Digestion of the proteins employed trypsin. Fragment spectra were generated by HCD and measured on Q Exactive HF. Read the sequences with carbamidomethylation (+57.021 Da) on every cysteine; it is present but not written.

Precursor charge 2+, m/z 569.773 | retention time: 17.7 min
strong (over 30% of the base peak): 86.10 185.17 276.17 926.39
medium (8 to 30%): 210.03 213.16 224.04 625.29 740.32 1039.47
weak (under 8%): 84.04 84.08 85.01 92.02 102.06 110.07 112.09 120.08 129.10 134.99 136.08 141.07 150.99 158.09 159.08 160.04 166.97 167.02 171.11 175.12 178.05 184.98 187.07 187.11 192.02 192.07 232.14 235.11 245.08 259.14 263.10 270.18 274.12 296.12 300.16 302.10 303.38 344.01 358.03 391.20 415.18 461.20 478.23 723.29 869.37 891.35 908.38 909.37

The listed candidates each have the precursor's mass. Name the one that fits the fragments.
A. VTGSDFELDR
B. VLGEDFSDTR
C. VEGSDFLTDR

Best fit: B

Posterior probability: 99%
Fragment ions:
175.12 y1
276.17 y2
391.20 y3
478.23 y4
625.29 y5
740.32 y6
869.37 y7
926.39 y8
1039.47 y9
213.16 b2
270.18 b3
158.09 y1-NH3
259.14 y2-NH3
461.20 y4-NH3
723.29 y6-NH3
908.38 y8-H2O
909.37 y8-NH3
185.17 a2
159.08 internal GE-CO
171.11 internal LG
187.07 internal GE
235.11 internal FS
245.08 internal ED
263.10 internal DF
300.16 internal LGE
302.10 internal GED
415.18 internal LGED
84.04 immonium E-H2O
86.10 immonium L/I
102.06 immonium E
112.09 immonium R-NH3
120.08 immonium F